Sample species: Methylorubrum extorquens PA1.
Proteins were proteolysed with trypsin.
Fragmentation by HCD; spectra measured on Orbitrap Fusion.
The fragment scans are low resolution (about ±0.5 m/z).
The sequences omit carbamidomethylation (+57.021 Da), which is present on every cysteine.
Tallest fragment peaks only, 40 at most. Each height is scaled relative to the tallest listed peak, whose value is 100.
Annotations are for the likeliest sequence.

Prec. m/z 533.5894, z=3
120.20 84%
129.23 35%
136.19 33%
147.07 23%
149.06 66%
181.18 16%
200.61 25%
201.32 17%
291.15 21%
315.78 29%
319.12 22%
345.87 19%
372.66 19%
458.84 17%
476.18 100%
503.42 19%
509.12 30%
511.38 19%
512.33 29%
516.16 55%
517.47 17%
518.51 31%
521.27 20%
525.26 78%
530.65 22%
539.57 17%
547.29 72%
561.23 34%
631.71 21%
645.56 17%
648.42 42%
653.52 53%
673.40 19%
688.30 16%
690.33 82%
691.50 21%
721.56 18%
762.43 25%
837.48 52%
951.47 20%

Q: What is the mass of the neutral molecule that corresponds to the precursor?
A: 1597.746 Da, found by subtracting 1.00728 from the m/z and multiplying the difference by 3.

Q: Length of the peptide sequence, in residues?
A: 14 residues in total.

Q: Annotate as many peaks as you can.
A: 476.18 -> y5 or b7++; 120.20 -> immonium F; 690.33 -> b5; 547.29 -> y6; 837.48 -> b6; 648.42 -> y7; 129.23 -> y1-H2O; 561.23 -> b4; 315.78 -> y7-H2O++; 762.43 -> y8; 147.07 -> y1; 691.50 -> b5 iso1; 291.15 -> y3; 951.47 -> b7; 372.66 -> y8-H2O++; 345.87 -> b5++; 673.40 -> b5-NH3

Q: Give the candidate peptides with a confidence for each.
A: {"QRFEEFNTAGQGSK": "very high, 98%"}

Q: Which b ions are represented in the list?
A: b4, b5, b6 and b7.

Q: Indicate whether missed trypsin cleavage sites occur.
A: Count: 1. Location: after R2.

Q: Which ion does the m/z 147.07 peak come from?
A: Peak at m/z 147.07, assigned y1: the last residue (K), charge 1+.

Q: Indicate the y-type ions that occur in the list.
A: y1, y3, y6, y7 and y8.